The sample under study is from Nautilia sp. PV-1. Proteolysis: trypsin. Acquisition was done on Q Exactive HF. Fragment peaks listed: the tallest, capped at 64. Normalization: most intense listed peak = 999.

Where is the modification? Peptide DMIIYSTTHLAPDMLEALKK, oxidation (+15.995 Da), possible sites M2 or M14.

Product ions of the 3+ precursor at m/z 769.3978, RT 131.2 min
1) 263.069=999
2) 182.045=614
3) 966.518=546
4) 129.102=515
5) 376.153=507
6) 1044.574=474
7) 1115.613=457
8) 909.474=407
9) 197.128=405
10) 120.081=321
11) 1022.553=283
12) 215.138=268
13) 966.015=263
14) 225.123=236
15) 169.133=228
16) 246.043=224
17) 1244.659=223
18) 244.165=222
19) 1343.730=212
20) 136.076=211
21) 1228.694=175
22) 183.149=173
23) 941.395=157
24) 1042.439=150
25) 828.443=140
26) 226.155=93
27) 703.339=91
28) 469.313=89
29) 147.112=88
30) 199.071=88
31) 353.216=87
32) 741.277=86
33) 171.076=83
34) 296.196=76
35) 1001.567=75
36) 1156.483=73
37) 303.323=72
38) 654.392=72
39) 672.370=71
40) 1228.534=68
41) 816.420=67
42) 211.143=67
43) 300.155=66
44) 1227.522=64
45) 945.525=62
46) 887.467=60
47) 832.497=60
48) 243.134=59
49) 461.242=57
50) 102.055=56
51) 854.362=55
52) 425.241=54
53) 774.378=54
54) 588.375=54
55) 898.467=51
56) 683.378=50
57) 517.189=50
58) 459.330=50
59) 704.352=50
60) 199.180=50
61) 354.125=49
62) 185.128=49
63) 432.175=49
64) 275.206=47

The modification is on M2: DM[+15.9949]IIYSTTHLAPDMLEALKK. Ion(s) b2 at 263.069, b3 at 376.153 and y9 at 1044.574: match for M2, no match for M14.

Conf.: 99%
Fragment annotation:
102.055: Imm-E
129.102: y1-H2O
136.076: Imm-Y
147.112: y1
199.071: b2-CH4SO
263.069: b2
275.206: y2
376.153: b3
425.241: b4-CH4SO
459.330: y4
588.375: y5
683.378: y12²⁺
832.497: y7
909.474: y16²⁺
966.015: y17²⁺
966.518: y17²⁺ 13C
1022.553: y18²⁺
1044.574: y9
1115.613: y10
1228.694: y11